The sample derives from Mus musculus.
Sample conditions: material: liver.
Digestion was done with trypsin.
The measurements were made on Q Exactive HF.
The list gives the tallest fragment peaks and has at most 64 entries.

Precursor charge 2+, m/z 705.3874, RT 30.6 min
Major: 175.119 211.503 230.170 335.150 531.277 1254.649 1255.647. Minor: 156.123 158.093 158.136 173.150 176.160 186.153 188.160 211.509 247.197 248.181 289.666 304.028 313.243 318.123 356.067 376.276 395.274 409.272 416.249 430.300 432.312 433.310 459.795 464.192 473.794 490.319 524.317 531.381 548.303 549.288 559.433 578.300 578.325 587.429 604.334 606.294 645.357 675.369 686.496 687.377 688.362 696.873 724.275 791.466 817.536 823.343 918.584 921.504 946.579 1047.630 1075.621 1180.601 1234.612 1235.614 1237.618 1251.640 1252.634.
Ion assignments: {"175.119": "y1 +R", "335.150": "y2 +C[+57.0215]", "464.192": "y3 +E", "724.275": "y5 +ME", "823.343": "y6 +V", "587.429": "b1 +[+229.1629]-K[+229.1629]", "686.496": "b2 +V", "817.536": "b3 +M", "946.579": "b4 +E", "473.794": "b4²⁺", "1075.621": "b5 +E", "158.093": "y1-NH3", "318.123": "y2-NH3", "559.433": "a1", "918.584": "a4", "1047.630": "a5", "696.873": "prec-NH3²⁺", "230.170": "cleaved tag"}
Best candidate: [+229.1629]-K[+229.1629]VMEEC[+57.0215]R
Assignment confidence: secure
Modified residues: a TMT 6/10/11-plex tag on the N-terminus, a TMT 6/10/11-plex tag on K1 and carbamidomethylation on C6
Monoisotopic mass: 1408.7572 Da
Precursor mass error: +2.1 ppm
Intensity explained: 42%
Protein match: Vesicle-associated membrane protein-associated protein B (Vapb, Q9QY76)
Location: 168-174
Organism: Mus musculus
Observed mass: 1408.760 Da
Order not fixed by the main ion series: none